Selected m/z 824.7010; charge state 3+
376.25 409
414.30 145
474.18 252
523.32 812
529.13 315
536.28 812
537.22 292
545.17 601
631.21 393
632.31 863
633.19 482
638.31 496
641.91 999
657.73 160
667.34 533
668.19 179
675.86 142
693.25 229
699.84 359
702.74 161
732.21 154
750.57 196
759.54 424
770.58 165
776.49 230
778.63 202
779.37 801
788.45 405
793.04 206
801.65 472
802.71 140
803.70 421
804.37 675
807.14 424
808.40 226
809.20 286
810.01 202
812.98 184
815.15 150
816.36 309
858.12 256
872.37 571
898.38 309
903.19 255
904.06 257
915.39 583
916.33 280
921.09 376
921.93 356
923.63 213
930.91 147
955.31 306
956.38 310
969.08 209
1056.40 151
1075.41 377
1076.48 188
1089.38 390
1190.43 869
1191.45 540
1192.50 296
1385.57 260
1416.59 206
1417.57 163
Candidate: [TMT6plex]-DGTEPSVC[Carbamidomethyl]DPETGAC[Carbamidomethyl]MC[Carbamidomethyl]K[TMT6plex] - very strong
Modified residues: a TMT 6/10/11-plex tag on the N-terminus, carbamidomethylation on C8, carbamidomethylation on C15, carbamidomethylation on C17 and a TMT 6/10/11-plex tag on K18
Theoretical neutral mass: 2471.0843 Da
Share of listed intensity explained: 49%
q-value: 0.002
From protein: Laminin subunit alpha-3 (Lama3, Q61789)
Species: Mus musculus
Assignments: 376.25 (y1), 414.30 (y4^2), 536.28 (y2), 537.22 (y2 iso1), 632.31 (b4), 641.91 (y9^2), 667.34 (y3), 668.19 (y3 iso1), 750.57 (b12-18^2), 759.54 (b12^2), 779.37 (y11^2), 816.36 (b6), 872.37 (y13^2), 898.38 (y5), 915.39 (b7), 916.33 (b7 iso1), 921.09 (y14^2), 955.31 (y6), 969.08 (b16^2), 1056.40 (y7), 1075.41 (b8), 1076.48 (b8 iso1), 1190.43 (b9), 1191.45 (b9 iso1), 1416.59 (b11), 1417.57 (b11 iso1)

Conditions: Species sampled: Mus musculus. Enzymatic digestion was performed using trypsin. Spectra from Orbitrap Fusion Lumos, fragmentation method CID. Fragment masses are of low resolution, good to about 0.5 m/z.